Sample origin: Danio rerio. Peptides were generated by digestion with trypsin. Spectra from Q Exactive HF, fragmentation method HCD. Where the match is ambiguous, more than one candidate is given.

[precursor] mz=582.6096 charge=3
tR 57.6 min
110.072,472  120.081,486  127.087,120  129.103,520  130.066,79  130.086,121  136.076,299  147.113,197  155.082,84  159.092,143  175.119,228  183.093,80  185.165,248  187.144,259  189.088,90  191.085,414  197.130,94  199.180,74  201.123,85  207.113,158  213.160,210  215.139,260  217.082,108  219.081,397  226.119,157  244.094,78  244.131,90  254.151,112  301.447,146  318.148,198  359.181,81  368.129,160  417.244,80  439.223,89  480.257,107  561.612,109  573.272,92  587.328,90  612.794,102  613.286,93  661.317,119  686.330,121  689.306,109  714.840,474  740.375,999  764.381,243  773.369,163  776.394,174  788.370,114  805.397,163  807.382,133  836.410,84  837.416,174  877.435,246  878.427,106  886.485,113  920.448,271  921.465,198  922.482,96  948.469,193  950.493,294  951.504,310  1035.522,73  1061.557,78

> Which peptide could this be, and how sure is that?
M[Oxidation]AVGFM[Dioxidation]LAHPYGFTR, probability 0.90

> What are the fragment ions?
m/z 110.072: imm(H)
m/z 120.081: imm(F)
m/z 136.076: imm(Y)
m/z 155.082: b2-CH4SO
m/z 175.119: y1
m/z 191.085: a2
m/z 219.081: b2
m/z 254.151: b3-CH4SO
m/z 318.148: b3
m/z 368.129: int(GFM[Dioxidation])
m/z 439.223: y7++
m/z 480.257: y4
m/z 612.794: y10++
m/z 686.330: y11++
m/z 714.840: y12++
m/z 740.375: y6
m/z 764.381: y13++
m/z 805.397: b8-CH4SO
m/z 877.435: y7
m/z 948.469: y8
m/z 1061.557: y9

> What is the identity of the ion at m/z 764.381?
m/z 764.381 is assigned as y13++, that is, the last 13 residues (VGFMLAHPYGFTR), charge 2+.

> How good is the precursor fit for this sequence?
Calculation gives m/z 582.6095, hence an error of +0.3 ppm.

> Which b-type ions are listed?
b2 and b3.